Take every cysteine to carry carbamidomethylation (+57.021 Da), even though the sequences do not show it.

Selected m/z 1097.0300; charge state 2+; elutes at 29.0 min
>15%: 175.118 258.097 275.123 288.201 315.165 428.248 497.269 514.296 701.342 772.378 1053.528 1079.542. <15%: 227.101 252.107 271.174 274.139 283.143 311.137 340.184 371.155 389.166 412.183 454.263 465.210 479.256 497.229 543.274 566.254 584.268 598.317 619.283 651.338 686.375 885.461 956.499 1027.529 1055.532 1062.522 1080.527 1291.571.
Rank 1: HHNAYTTNLNAAIAGTDLE(-18.01)GK
Reliability: fairly confident
Formula: C94H145N29O32 | Theoretical neutral mass: 2192.0610 Da | Mass error: -7.1 ppm | Matched intensity: 27% | Cleavages seen: 10 of 20 | From protein: Superoxide dismutase (Fjoh_1129, A5FKV6) | Position in protein: 31-51 | Species: Flavobacterium johnsoniae | Order not fixed by the main ion series: A4-N10, G15-T16, E19-K21
Assignments:
275.123	b2
315.165	y3
371.155	b3-H2O
389.166	b3
428.248	y4
543.274	y5
619.283	b11++
701.342	y7
772.378	y8
885.461	y9
956.499	y10
1027.529	y11
1291.571	b12-NH3

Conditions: Species of origin: Flavobacterium johnsoniae UW101. Experimental condition: strain: UW101; material: soluble fraction; extract: SDS-PAGE gel bands, trypsin digest. Proteins were subjected to digestion with trypsin. Measured on Orbitrap Fusion Lumos.